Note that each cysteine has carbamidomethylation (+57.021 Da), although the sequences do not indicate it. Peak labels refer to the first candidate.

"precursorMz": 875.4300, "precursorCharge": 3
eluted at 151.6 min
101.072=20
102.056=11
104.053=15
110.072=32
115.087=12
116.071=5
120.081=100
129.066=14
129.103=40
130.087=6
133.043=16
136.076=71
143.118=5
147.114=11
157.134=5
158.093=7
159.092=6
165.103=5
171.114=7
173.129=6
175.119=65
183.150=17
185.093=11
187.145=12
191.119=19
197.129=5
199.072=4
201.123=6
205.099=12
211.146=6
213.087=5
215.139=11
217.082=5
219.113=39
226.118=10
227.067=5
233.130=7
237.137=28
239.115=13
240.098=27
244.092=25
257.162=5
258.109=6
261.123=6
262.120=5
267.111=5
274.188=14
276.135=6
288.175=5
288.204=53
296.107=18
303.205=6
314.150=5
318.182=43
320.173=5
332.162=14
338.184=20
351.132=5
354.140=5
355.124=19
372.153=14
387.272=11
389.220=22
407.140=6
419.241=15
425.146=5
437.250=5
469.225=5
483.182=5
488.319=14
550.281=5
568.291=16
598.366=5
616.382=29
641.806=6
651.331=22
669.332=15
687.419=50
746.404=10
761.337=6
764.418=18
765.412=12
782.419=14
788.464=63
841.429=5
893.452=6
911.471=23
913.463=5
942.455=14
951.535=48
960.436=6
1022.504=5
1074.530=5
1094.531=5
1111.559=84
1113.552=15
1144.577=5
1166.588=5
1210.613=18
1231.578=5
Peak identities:
101.072	imm. Q
102.056	imm. E
104.053	imm. M
110.072	imm. H
133.043	imm. C(cam)
136.076	imm. Y
158.093	y1-NH3
173.129	int TV-CO
175.119	y1
187.145	int TL-CO
197.129	int TL-H2O
201.123	int TV
215.139	int TL
237.137	b2
239.115	int HT
240.098	int EQ-H2O
244.092	int QD
257.162	y2-NH3
258.109	int EQ
274.188	y2
320.173	b3-H2O
332.162	int TVM
338.184	b3
372.153	int QQD
387.272	y3
419.241	b4-H2O
437.250	b4
469.225	int HTVM
488.319	y4
550.281	b5-H2O
568.291	b5
598.366	y5-H2O
616.382	y5
641.806	b11++
651.331	b6-H2O
669.332	b6
687.419	y6
764.418	b7-H2O
782.419	b7
788.464	y7
893.452	b8-H2O
911.471	b8
951.535	y8
960.436	b16-NH3++
1022.504	b9-NH3
1094.531	y9-NH3
1111.559	y9
1210.613	y10
Candidate sequences: {"VHTVMTLEQQDMVCYTAQTLVR via the M+1 peak": "very likely"}
Modifications: only the fixed ones
Elemental formula: C111H183N31O36S3
Theoretical neutral mass: 2622.2604 Da
Matched intensity: 59%
Bonds covered: 18 of 21
Residues whose order the peaks leave open: V1-H2, Q9-D11

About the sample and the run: Taxon: Homo sapiens. Sample details: strain: primary human umbilical vein endothelial cells (HUVEC); material: cells; extract: nuclear protein fraction; treatment: untreated control; method: Q Exactive, data-dependent label-free. Digestion was done with trypsin. Ions fragmented via HCD.